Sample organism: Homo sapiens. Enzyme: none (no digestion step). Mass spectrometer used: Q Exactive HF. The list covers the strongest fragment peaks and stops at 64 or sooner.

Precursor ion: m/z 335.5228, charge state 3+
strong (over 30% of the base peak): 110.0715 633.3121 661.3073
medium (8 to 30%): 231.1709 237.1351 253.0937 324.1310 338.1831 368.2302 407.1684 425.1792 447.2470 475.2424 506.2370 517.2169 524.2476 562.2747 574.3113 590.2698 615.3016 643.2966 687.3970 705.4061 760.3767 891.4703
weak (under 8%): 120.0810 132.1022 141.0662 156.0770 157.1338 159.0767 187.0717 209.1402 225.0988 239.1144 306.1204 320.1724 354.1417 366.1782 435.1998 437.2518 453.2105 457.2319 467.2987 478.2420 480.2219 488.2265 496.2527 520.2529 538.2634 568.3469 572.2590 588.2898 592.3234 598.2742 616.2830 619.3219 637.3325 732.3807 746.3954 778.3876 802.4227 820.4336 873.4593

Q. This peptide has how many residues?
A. Residue count: 9.

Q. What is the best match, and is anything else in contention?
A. LADHTVHVL
Est. probability: 99%
Lower-ranked matches: none in contention

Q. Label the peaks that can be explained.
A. 132.1022 -> y1 | 231.1709 -> y2 | 368.2302 -> y3 | 467.2987 -> y4 | 568.3469 -> y5 | 705.4061 -> y6 | 820.4336 -> y7 | 891.4703 -> y8 | 538.2634 -> b5 | 637.3325 -> b6 | 873.4593 -> b8 | 687.3970 -> y6-H2O | 802.4227 -> y7-H2O | 520.2529 -> b5-H2O | 619.3219 -> b6-H2O | 157.1338 -> a2 | 320.1724 -> int HTV-H2O | 324.1310 -> int ADH | 338.1831 -> int HTV | 354.1417 -> int DHT | 425.1792 -> int ADHT | 437.2518 -> int TVHV | 453.2105 -> int DHTV | 475.2424 -> int HTVH | 110.0715 -> imm. H

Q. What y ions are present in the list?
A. y1, y2, y3, y4, y5, y6, y7 and y8.